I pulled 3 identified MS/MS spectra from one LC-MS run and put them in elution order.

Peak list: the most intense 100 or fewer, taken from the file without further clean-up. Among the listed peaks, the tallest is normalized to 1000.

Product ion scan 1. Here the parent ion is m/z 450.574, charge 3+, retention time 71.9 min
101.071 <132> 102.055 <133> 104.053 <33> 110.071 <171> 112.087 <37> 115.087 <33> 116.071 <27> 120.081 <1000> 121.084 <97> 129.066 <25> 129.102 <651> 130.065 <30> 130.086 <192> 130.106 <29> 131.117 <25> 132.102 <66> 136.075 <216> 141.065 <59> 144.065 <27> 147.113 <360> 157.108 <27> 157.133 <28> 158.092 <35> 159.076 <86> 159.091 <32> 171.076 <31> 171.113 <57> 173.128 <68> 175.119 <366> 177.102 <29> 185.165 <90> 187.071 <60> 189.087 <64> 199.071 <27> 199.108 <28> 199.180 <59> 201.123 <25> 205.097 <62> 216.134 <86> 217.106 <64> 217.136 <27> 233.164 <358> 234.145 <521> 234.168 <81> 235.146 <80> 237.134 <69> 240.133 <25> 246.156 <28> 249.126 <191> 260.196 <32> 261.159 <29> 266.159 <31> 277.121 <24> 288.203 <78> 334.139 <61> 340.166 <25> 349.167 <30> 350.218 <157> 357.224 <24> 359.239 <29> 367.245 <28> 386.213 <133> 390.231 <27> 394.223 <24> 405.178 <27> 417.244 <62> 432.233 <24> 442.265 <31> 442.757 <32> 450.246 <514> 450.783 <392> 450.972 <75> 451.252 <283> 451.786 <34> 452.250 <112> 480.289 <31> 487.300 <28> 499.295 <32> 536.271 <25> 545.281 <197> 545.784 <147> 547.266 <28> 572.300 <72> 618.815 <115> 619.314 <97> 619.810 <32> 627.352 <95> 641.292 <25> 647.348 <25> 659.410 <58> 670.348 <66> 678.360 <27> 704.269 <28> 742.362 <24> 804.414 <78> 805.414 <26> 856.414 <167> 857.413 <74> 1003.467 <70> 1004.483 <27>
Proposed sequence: LFGEVTRPTN[Deamidated]SK
Confidence: almost certain, 99%
PTMs: deamidation on N10; Elemental formula: C59H96N16O20
Interpreted peaks: 120.081 -> immonium F, 129.102 -> y1-H2O, 234.145 -> y2, 147.113 -> y1, 233.164 -> a2, 545.281 -> y10^2+, 130.086 -> y1-NH3, 545.784 -> y10^2+ isotope, 102.055 -> immonium E, 618.815 -> y11^2+, 619.314 -> y11^2+ isotope, 121.084 -> immonium F isotope, 216.134 -> y2-H2O, 234.168 -> a2 isotope, 235.146 -> y2 isotope, 804.414 -> y7, 334.139 -> internal-FGE, 112.087 -> immonium R-NH3, 349.167 -> y3, 130.106 -> y1-H2O isotope, 261.159 -> b2, 547.266 -> y5, 217.136 -> y2-H2O isotope, 805.414 -> y7 isotope, 647.348 -> b6, 536.271 -> y10-H2O^2+, 357.224 -> internal-VTR

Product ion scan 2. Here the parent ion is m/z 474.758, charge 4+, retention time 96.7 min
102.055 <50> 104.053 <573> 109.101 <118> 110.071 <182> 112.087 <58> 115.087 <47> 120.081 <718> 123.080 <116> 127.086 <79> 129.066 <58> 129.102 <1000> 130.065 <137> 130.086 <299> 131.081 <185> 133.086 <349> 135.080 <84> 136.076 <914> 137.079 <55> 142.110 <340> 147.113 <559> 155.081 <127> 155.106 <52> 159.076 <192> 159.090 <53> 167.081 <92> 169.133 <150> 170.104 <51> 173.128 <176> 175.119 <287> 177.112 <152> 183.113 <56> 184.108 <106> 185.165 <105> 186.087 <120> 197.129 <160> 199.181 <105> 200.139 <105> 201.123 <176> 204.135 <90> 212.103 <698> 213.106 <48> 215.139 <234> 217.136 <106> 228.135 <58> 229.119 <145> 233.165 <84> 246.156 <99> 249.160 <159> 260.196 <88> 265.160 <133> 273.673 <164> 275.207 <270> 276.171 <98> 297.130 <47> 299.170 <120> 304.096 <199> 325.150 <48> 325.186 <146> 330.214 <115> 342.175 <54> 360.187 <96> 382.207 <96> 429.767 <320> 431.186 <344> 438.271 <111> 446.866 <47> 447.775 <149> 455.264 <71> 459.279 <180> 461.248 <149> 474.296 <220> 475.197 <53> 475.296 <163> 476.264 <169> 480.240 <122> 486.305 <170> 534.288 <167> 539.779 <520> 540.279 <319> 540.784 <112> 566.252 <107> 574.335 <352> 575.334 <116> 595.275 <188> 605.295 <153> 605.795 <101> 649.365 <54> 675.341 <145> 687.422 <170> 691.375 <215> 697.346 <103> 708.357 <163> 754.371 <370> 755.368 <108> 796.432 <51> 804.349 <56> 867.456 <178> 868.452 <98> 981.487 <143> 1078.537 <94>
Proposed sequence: FKGQILMPNIGYGSN[Deamidated]KK
Confidence: almost certain, 99%
PTMs: deamidation on N15; Elemental formula: C86H138N22O24S
Interpreted peaks: 129.102 -> y1-H2O, 136.076 -> immonium Y, 120.081 -> immonium F, 104.053 -> immonium M, 147.113 -> y1, 539.779 -> y10^2+, 754.371 -> y7, 574.335 -> b5, 540.279 -> y10^2+ isotope, 130.086 -> y1-NH3, 275.207 -> y2, 867.456 -> y8, 687.422 -> b6, 534.288 -> y5, 605.295 -> y11^2+, 461.248 -> b4, 325.186 -> internal-PNI, 981.487 -> y9, 299.170 -> internal-GQI, 575.334 -> b5 isotope, 540.784 -> y10^2+ 2nd isotope, 755.368 -> y7 isotope, 697.346 -> y6, 605.795 -> y11^2+ isotope, 868.452 -> y8 isotope, 276.171 -> b2, 360.187 -> y10^3+, 382.207 -> internal-PNIG, 1078.537 -> y10, 137.079 -> immonium Y isotope

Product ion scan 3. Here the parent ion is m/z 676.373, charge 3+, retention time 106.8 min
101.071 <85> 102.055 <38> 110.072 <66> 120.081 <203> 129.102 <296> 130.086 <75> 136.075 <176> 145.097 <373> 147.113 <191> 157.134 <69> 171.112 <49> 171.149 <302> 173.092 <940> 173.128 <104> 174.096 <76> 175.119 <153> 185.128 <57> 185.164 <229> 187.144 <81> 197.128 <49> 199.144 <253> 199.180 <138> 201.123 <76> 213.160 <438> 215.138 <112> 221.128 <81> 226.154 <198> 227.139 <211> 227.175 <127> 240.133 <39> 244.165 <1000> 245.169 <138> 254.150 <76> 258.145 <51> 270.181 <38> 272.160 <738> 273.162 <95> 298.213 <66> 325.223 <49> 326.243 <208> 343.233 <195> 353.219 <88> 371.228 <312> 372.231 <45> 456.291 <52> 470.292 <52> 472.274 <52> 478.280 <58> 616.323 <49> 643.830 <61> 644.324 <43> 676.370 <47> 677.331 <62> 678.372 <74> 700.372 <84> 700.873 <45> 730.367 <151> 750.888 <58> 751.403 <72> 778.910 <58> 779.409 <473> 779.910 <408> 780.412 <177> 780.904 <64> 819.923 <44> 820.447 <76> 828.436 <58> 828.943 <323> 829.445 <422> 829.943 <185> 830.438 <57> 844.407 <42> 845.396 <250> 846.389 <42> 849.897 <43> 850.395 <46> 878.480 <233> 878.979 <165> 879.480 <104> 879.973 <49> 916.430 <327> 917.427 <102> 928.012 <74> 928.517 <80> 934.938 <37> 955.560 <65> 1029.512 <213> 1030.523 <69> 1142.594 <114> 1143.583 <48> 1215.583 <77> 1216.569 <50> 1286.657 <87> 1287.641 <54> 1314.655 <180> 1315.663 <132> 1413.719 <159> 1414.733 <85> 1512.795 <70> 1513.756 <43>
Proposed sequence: TAVVVGTITDDVRVQ[Deamidated]EVPK
Confidence: almost certain, 99%
PTMs: deamidation on Q15; Elemental formula: C88H151N23O31
Interpreted peaks: 244.165 -> y2, 173.092 -> b2, 272.160 -> b3, 779.409 -> y14^2+, 829.445 -> y15^2+ isotope, 779.910 -> y14^2+ isotope, 145.097 -> a2, 828.943 -> y15^2+, 371.228 -> b4, 171.149 -> internal-VV-CO, 129.102 -> y1-H2O, 199.144 -> internal-VV, 878.480 -> y16^2+, 227.139 -> y2-NH3, 226.154 -> y2-H2O, 343.233 -> y3, 147.113 -> y1, 829.943 -> y15^2+ 2nd isotope, 780.412 -> y14^2+ 2nd isotope, 878.979 -> y16^2+ isotope, 245.169 -> y2 isotope, 215.138 -> internal-TI, 879.480 -> y16^2+ 2nd isotope, 273.162 -> b3 isotope, 353.219 -> b4-H2O, 1286.657 -> y11, 700.372 -> y12^2+, 187.144 -> internal-TI-CO, 928.517 -> y17^2+ isotope, 174.096 -> b2 isotope, 254.150 -> b3-H2O, 130.086 -> y1-NH3, 928.012 -> y17^2+, 298.213 -> internal-VVV, 955.560 -> y8, 643.830 -> y11^2+, 478.280 -> y8^2+, 830.438 -> y15^2+ 3rd isotope, 472.274 -> y4, 470.292 -> b5, 258.145 -> internal-VGT, 325.223 -> y3-H2O, 171.112 -> internal-AV, 197.128 -> internal-VP, 676.370 -> prec^3+, 372.231 -> b4 isotope, 700.873 -> y12^2+ isotope, 240.133 -> internal-VGT-H2O, 270.181 -> internal-AVV, 102.055 -> immonium E

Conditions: Biological source: Homo sapiens. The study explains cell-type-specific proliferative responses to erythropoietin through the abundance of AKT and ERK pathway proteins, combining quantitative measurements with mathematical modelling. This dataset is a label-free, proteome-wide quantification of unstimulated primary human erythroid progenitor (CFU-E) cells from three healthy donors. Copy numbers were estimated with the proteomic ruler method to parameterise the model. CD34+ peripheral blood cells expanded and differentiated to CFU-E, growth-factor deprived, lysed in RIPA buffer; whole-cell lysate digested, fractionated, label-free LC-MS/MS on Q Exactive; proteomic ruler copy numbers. Sample conditions: strain: primary erythroid progenitor (CFU-E) cells; material: whole cell lysate; clinical group: healthy donor; treatment: unstimulated, growth factor deprived; method: label-free LC-MS/MS, Q Exactive. Digestion of the proteins employed trypsin. These are HCD spectra.